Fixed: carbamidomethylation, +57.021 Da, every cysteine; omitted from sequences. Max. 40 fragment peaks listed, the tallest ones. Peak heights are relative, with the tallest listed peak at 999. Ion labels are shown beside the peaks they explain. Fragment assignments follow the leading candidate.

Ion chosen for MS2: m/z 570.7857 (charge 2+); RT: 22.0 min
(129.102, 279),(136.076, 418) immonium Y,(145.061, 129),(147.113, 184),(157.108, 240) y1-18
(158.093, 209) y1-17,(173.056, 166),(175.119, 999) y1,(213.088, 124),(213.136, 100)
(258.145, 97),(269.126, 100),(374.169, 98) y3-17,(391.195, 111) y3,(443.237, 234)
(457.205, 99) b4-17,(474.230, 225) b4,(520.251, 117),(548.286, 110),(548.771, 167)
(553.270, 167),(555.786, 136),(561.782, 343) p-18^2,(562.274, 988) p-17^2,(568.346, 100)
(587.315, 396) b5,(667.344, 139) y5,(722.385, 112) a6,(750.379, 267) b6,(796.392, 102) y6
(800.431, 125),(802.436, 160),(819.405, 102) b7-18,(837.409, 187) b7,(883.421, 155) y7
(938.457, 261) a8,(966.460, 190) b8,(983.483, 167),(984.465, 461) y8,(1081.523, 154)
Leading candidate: RTSEIYSQ(+0.98)R
Confidence in the match: 99%
Competing matches: none found
Molecular formula: C47H77N15O18
Theoretical neutral mass: 1139.5571 Da
Share of listed intensity explained: 68%
Backbone bonds with an ion: 8 of 8
Protein match: Nebulette (NEBL, O76041)
Position in protein: 550-558
Protein's organism: Homo sapiens
Observed mass: 1139.557 Da
Order not shown by the fragments: none

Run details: The sample was sourced from Homo sapiens. Recorded for this sample: clinical group: histologically normal; time: adult; material: heart; extract: basic reversed-phase peptide fractionation; method: basic reversed-phase fractionation, LTQ Orbitrap Elite; fraction: 06. Proteolysis: trypsin. The method of fragmentation was HCD.